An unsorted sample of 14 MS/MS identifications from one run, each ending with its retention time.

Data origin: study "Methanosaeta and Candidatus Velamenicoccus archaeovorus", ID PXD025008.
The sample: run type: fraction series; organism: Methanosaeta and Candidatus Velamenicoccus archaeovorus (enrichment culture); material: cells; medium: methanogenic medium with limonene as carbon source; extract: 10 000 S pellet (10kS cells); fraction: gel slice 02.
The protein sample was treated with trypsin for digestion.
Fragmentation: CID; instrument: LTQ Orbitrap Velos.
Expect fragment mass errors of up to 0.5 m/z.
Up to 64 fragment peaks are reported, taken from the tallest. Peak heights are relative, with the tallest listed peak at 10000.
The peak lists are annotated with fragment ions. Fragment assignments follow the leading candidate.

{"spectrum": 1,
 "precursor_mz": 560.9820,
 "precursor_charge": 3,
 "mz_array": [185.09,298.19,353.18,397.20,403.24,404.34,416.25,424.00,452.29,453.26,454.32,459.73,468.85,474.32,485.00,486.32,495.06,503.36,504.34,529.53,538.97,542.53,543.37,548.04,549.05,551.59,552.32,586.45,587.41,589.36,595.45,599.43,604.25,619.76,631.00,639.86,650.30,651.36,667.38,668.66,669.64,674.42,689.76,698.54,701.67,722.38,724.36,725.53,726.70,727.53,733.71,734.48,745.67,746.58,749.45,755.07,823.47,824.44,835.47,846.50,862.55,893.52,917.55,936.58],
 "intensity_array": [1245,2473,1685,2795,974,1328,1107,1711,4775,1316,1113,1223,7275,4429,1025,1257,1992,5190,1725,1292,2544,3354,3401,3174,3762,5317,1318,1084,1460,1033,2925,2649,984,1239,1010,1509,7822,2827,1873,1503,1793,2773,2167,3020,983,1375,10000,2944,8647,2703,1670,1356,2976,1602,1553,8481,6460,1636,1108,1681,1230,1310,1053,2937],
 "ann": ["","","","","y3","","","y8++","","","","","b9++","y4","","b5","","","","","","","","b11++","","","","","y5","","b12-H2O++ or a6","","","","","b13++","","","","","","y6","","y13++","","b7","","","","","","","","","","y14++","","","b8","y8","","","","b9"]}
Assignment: TAIAEHVITASIAQQK 99%
RT (min): 38.6

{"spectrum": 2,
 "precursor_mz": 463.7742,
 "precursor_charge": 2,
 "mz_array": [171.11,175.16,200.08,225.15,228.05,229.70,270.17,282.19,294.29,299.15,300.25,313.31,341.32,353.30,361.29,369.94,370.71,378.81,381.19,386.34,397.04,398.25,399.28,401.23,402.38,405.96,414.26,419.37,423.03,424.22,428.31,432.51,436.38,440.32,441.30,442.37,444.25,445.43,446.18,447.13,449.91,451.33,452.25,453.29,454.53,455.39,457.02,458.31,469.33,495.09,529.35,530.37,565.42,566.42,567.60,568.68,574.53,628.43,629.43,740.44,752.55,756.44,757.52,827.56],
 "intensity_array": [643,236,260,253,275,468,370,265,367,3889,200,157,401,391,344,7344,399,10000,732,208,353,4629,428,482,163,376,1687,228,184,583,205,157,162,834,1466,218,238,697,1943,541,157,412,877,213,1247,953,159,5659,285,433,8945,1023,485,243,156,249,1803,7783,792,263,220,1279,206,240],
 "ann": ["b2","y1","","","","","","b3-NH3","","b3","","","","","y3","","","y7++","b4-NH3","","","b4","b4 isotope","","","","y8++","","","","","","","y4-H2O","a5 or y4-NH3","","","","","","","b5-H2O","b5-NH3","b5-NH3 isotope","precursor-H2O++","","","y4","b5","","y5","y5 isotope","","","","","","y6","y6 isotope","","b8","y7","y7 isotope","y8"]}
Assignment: VAQVAPSVR 99%
RT (min): 17.8

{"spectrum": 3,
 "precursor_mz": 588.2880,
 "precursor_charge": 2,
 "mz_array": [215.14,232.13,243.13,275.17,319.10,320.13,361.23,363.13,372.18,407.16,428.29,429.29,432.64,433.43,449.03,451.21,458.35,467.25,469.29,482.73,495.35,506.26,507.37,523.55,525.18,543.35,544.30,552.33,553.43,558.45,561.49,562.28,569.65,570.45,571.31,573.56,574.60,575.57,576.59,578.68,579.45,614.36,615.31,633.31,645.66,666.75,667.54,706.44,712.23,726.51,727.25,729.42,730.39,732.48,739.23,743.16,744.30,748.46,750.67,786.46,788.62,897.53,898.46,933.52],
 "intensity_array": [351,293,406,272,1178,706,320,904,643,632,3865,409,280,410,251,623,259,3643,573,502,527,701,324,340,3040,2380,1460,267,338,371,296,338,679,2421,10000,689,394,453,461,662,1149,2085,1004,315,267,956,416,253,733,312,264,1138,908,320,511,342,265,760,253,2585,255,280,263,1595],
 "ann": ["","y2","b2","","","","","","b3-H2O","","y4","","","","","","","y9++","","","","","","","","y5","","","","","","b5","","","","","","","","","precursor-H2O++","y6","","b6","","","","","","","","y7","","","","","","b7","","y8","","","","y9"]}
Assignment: ELFGDADPVGR 99%
RT (min): 44.6

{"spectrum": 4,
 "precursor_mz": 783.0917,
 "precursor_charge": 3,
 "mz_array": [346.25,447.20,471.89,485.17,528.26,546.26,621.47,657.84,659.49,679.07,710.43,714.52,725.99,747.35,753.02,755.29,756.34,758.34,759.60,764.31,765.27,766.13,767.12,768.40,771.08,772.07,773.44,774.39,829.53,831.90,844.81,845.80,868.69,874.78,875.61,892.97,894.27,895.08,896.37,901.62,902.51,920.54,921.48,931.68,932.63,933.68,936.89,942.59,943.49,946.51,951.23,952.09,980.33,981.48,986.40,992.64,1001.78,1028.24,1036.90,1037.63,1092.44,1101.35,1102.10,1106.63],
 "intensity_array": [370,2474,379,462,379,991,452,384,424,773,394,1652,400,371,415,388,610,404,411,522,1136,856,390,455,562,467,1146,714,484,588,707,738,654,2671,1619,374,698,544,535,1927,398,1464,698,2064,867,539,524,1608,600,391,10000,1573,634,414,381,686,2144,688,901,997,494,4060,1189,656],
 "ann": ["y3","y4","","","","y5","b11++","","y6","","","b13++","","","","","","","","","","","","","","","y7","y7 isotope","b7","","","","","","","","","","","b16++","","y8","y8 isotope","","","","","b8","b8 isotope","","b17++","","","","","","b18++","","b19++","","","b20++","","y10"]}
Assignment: VRPEYALILDADAFNIVTAQK 99%
RT (min): 73.7

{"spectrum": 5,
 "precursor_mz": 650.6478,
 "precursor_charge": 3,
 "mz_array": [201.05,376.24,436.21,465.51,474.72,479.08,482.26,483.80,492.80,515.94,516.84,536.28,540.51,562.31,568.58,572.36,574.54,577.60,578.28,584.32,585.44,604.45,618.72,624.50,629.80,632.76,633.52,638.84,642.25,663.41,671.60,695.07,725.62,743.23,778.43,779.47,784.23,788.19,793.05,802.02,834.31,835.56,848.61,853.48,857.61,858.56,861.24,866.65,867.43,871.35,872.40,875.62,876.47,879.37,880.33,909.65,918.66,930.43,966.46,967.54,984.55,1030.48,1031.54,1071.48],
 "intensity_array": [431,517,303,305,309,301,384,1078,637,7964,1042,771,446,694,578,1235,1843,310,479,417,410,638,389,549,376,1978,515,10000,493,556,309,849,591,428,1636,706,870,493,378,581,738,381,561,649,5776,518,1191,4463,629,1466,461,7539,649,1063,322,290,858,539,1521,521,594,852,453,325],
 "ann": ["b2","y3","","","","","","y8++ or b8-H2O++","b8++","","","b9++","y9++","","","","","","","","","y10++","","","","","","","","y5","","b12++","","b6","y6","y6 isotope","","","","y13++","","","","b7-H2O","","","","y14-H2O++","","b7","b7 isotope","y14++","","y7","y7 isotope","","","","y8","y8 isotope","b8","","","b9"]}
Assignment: TVFMTYQISTDTWTQK 99%
RT (min): 60.2

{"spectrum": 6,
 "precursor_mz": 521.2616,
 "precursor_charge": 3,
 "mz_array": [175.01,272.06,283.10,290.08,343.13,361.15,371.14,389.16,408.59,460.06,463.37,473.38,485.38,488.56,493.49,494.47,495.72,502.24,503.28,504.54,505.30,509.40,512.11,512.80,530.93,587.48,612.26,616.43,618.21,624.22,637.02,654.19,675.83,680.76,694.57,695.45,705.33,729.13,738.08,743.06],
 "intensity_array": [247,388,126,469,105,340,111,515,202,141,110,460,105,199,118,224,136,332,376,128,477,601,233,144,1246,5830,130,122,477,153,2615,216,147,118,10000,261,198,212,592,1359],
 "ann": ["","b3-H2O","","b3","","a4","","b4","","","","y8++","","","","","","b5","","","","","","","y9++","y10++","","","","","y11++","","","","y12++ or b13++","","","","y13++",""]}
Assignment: SSDVIDEAEEAIKR 99%
RT (min): 53.2

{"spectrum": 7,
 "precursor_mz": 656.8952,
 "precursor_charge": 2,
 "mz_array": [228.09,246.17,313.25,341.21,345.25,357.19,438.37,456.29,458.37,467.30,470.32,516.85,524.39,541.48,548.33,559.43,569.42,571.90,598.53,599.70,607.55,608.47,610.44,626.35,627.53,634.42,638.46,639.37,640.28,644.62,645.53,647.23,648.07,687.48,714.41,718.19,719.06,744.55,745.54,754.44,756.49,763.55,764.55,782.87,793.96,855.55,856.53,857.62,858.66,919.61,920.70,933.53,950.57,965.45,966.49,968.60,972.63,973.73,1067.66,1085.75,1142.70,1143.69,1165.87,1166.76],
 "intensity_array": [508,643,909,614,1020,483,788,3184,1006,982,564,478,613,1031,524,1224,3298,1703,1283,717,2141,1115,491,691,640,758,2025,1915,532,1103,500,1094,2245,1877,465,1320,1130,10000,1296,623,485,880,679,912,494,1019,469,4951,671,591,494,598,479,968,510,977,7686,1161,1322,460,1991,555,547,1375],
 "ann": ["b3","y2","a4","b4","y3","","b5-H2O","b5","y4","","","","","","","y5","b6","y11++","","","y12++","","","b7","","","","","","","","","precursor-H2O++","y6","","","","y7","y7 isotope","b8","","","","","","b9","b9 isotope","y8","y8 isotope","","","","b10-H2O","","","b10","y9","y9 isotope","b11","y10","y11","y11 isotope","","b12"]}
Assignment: VAGLDIGQTLVVK 99%
RT (min): 53.9

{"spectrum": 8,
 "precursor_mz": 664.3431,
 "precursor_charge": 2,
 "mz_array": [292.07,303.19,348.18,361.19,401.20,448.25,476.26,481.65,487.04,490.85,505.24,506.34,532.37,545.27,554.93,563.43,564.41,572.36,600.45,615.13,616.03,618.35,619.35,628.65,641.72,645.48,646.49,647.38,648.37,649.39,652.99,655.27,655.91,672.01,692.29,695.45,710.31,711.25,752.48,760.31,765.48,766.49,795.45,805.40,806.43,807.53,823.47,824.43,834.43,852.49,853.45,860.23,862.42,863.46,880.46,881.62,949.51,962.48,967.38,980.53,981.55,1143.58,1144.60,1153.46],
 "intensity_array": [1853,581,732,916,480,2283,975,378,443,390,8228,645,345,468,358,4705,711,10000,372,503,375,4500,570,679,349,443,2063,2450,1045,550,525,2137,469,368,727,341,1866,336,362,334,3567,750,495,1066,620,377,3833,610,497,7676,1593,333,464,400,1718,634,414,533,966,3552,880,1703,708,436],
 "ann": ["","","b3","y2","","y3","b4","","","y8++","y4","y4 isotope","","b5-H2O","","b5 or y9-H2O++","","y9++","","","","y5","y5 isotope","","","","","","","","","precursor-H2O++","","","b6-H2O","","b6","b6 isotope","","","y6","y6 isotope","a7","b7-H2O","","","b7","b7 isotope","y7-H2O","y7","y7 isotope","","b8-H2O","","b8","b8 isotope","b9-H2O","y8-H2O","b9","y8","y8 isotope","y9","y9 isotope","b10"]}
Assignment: ALYQSFIGSWR 99%
RT (min): 60.9

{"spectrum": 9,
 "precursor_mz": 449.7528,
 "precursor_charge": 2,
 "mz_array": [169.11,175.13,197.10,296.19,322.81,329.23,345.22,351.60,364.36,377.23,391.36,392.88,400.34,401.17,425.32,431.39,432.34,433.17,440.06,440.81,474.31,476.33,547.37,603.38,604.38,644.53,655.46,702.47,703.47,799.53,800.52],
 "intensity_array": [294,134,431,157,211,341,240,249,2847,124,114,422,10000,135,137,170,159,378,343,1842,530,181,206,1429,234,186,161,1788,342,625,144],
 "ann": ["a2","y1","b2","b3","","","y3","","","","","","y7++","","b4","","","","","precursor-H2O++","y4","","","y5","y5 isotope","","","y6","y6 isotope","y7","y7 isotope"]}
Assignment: VPVEEAVR 99%
RT (min): 20.1

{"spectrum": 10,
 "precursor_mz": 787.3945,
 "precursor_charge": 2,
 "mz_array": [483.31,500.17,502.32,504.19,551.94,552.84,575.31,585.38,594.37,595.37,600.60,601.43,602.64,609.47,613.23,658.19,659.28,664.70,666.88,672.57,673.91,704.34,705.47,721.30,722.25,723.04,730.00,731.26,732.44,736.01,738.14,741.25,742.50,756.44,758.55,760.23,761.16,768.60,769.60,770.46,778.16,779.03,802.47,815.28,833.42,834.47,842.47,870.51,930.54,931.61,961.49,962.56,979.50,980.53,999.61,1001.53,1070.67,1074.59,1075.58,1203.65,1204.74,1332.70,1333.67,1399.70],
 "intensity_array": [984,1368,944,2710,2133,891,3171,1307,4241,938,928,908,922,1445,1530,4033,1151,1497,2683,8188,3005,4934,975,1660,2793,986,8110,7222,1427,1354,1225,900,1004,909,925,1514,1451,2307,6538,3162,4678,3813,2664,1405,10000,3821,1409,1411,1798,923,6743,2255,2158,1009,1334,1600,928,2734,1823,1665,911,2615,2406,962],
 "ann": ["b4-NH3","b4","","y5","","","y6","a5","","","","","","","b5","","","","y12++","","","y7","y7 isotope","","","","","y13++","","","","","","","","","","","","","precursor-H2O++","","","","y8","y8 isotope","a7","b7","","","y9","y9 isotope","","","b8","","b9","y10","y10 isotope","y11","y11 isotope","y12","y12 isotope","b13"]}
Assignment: LQEELKEEAGSGQR 99%
RT (min): 21.6

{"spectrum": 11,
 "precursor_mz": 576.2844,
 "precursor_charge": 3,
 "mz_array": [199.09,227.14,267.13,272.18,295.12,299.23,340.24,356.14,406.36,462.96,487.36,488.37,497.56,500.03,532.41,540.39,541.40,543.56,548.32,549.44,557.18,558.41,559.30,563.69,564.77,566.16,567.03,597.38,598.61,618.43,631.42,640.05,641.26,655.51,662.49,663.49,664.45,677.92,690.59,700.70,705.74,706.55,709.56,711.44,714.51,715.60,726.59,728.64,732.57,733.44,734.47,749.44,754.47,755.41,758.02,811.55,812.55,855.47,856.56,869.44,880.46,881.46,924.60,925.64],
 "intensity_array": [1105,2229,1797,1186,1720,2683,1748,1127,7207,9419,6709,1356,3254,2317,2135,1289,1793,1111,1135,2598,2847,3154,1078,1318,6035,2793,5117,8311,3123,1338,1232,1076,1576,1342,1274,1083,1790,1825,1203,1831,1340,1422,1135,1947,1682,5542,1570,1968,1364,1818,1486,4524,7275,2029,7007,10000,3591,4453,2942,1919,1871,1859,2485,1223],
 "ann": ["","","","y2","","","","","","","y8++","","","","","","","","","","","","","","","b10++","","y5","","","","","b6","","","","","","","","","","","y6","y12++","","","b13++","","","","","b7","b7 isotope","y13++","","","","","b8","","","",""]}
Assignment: LVSPEDIDFNPNNPR 99%
RT (min): 49.8

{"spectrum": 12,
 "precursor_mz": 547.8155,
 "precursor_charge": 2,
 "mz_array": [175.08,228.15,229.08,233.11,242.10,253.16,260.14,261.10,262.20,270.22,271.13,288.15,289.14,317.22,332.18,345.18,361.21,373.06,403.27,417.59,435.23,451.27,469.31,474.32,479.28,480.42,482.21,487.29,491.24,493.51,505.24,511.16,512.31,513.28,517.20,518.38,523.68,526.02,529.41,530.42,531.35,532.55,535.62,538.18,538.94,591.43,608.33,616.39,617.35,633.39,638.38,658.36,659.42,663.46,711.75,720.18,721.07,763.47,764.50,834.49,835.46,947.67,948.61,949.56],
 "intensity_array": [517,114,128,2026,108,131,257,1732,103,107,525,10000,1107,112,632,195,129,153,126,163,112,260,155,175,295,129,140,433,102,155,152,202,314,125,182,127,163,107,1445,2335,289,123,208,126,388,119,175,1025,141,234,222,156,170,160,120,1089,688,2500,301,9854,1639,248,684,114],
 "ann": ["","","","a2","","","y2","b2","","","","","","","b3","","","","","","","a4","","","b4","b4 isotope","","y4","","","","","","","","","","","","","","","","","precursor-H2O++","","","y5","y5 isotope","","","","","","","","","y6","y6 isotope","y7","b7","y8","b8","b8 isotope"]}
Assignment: FLAFEQVLK 99%
RT (min): 58.9

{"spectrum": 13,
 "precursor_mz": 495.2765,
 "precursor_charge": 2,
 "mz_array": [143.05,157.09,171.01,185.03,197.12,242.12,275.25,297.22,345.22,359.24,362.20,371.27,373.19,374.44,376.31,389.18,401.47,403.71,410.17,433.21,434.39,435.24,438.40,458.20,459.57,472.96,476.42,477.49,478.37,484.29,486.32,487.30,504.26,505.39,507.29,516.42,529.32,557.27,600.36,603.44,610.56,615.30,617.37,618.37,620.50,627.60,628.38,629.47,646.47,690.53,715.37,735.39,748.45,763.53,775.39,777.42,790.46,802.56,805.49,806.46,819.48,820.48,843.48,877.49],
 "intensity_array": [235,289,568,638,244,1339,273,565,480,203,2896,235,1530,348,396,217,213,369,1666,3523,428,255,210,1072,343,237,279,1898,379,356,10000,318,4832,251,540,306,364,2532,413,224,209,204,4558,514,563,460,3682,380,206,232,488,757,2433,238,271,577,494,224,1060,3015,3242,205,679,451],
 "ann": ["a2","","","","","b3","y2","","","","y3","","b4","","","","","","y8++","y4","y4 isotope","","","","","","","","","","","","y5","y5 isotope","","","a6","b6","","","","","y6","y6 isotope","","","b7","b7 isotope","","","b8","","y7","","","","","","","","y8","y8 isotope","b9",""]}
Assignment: GLAMIAASQK 99%
RT (min): 29.8

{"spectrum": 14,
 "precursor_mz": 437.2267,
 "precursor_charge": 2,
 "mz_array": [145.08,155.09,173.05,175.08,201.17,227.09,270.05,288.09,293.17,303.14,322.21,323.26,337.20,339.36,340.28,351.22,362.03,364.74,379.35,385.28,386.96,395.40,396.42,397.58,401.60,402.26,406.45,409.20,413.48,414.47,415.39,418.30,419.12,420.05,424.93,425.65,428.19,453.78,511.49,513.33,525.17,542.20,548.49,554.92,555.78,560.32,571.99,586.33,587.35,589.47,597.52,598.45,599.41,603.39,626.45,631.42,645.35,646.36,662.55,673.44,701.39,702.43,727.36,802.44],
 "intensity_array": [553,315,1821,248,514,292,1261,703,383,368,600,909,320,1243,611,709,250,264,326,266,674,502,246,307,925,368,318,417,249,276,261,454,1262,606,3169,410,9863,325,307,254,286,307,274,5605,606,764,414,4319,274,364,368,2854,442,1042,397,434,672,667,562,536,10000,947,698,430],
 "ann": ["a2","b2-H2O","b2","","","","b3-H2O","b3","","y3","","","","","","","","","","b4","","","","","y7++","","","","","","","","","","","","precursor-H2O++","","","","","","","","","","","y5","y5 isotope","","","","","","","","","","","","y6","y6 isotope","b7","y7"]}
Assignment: ATDPWGVK 98%
RT (min): 28.7